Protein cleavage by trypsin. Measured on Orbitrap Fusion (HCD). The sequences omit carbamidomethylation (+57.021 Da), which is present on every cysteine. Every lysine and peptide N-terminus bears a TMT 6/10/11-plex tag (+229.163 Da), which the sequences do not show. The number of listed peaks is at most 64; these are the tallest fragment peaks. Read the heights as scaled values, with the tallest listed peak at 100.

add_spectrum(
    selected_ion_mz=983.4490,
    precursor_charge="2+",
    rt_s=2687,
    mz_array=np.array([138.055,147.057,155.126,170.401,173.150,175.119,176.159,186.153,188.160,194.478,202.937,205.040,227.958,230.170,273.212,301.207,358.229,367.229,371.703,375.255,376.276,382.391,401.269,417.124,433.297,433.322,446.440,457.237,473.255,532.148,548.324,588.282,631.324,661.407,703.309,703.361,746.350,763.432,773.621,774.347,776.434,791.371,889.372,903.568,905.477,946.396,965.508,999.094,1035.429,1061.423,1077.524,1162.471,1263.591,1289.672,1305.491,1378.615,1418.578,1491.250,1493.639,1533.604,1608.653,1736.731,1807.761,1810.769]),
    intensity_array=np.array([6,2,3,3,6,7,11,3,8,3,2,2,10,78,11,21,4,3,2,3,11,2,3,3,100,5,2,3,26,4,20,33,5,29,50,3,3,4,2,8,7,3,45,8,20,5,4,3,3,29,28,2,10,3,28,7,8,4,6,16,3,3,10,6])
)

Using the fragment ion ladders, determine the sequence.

Precursor: m/z 983.4490; charge: 2+; neutral mass: 1964.883 Da.

Beginning at water plus a proton (19.018), read the y ions from the C-terminus:
y1 376.276: +357.258 = K(+229.16)
y2 433.297: +57.021 = G
y3 548.324: +115.027 = D
y4 661.407: +113.083 = L/I
y5 776.434: +115.027 = D
y6 905.477: +129.043 = E
y8 1077.524: +172.047 = a gap that could be D + G
y ion 1263.591: +186.067 = a gap that could be W, or A + D, or E + G
y ion 1378.615: +115.024 = D
y ion 1493.639: +115.024 = D
Last y -> MH+ (whole peptide): 472.25 = a gap that could be D + Q, or E + N, or G + W, after taking off the terminal +229.16

From the N-terminus, the b series, with one proton (1.007) as its origin:
b1 301.207: +300.200 = A with the terminal +229.16
b2 358.229: +57.022 = G
b3 473.255: +115.026 = D
b4 588.282: +115.027 = D
b5 703.309: +115.027 = D
b6 774.347: +71.038 = A
b7 889.372: +115.025 = D
b8 946.396: +57.024 = G
b9 1061.423: +115.027 = D
b11 1305.491: +244.068 = a gap that could be D + E
b12 1418.578: +113.087 = L/I
b13 1533.604: +115.026 = D
Step from the final b ion to the whole peptide (MH+ - H2O): 414.28 = a gap that could be G + K(+229.16)

AGDDDADGDEDIDGK is the matched peptide, and its calculated mass is 1964.885 Da. The masses do not tell L from I, so that choice is not read from the ladders.

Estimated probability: 99%
Fragment annotation:
whole tag: 230.170
a1: 273.212
b1: 301.207
b2: 358.229
y1: 376.276
DDDA internal: 417.124
y2: 433.297
b3: 473.255
y3: 548.324
b4: 588.282
y4: 661.407
b5: 703.309
a6: 746.350
b6: 774.347
y5: 776.434
b7: 889.372
y6: 905.477
b8: 946.396
b9: 1061.423
y8: 1077.524
y10: 1263.591
b11: 1305.491
y11: 1378.615
b12: 1418.578
y12: 1493.639
b13: 1533.604